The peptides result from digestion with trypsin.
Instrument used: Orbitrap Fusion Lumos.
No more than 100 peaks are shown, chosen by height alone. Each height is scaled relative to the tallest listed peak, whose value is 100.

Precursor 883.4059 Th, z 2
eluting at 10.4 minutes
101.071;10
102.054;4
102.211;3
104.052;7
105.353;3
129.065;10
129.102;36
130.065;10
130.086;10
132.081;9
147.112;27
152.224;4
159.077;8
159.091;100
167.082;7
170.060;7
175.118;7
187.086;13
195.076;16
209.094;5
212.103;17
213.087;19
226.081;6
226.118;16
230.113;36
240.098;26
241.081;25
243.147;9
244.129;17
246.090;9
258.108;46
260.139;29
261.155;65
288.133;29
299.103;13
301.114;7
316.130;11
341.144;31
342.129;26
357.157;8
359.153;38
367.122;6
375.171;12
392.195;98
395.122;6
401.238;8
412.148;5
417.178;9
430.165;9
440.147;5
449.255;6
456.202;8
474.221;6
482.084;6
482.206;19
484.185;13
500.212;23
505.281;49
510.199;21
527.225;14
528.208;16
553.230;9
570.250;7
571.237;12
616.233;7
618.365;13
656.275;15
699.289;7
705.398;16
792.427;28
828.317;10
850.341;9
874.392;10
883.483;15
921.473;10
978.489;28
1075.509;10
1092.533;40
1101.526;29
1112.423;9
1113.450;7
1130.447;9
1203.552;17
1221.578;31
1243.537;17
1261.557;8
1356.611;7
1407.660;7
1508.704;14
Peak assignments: y1 (147.112) | y2 (261.155) | y3 (392.195) | y4 (505.281) | y5 (618.365) | y6 (705.398) | y7 (792.427) | y8 (921.473) | y9 (978.489) | y10 (1092.533) | y11 (1221.578) | y12 (1407.660) | y13 (1508.704) | b2 (258.108) | b3 (359.153) | y1-18 (129.102) | y1-17 (130.086) | y2-18 (243.147) | y2-17 (244.129) | y3-17 (375.171) | y10-17 (1075.509) | y11-18 (1203.552) | b2-18 (240.098) | b2-17 (241.081) | b3-18 (341.144) | b3-17 (342.129) | b4-18 (527.225) | b4-17 (528.208) | b5-18 (656.275) | b7-17 (828.317) | b10-18 (1130.447) | b11-18 (1243.537) | b12-18 (1356.611) | a1 (101.071) | a2 (230.113) | precursor-18^2 (874.392) | internal-MN (246.090) | internal-TW-28 (260.139) | internal-TW (288.133) | internal-ENG (301.114) | internal-WE (316.130) | internal-SSLI (401.238) | internal-ETW (417.178) | immonium E (102.054) | immonium M (104.052) | immonium W (159.091)
Best candidate: QETWENGESSLIMNK (confidence 99%)
Mods: none
Chemical formula: C74H116N20O28S
Error: -0.9 ppm
Bonds covered: 13 of 14
Residues the ladder does not order: Q1-E2